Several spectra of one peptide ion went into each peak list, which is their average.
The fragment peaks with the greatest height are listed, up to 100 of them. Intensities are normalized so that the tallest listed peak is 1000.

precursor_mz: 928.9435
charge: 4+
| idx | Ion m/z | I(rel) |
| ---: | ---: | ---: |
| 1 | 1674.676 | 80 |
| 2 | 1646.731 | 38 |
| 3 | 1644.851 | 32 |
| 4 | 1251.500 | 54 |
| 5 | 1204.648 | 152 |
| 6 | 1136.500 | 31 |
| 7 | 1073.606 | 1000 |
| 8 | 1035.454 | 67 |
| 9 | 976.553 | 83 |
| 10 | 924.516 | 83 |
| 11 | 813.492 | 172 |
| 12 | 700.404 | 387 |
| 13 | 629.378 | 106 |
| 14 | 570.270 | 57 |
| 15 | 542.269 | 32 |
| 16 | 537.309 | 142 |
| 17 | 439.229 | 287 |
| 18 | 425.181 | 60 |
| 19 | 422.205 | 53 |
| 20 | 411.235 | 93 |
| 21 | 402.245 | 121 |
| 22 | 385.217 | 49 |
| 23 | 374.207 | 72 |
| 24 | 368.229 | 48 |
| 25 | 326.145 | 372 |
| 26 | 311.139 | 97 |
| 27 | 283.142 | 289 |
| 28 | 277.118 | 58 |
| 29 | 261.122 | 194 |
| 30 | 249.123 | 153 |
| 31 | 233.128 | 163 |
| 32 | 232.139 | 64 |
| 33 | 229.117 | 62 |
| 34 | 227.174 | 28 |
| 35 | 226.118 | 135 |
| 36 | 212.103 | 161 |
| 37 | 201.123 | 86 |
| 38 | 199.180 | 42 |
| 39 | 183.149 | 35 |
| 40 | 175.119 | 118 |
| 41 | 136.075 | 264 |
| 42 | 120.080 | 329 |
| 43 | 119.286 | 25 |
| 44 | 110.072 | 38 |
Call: YFNPVGAHPSGDMGEDPQGIPN[Deamidated]NLMPYIAQVAVGR (0.45); alternatively YFNPVGAHPSGDMGEDPQGIPNN[Deamidated]LMPYIAQVAVGR (0.45)
Protein match: UDP-glucose 4-epimerase (galE, P09147)
Peak labels (first sequence):
110.072  immonium H
120.080  immonium F
136.075  immonium Y
175.119  y1
212.103  internal NP
226.118  internal PQ
232.139  y2
233.128  internal PY-CO
261.122  internal PY
283.142  a2
311.139  b2
374.207  internal PYI
385.217  y4-NH3
402.245  y4
425.181  b3
537.309  y10^2
629.378  y6
700.404  y7
813.492  y8
976.553  y9
1035.454  b20^2
1073.606  y10
1204.648  y11
1674.676  b16

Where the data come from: Sample from Escherichia coli. The experiment used HCD for fragmentation.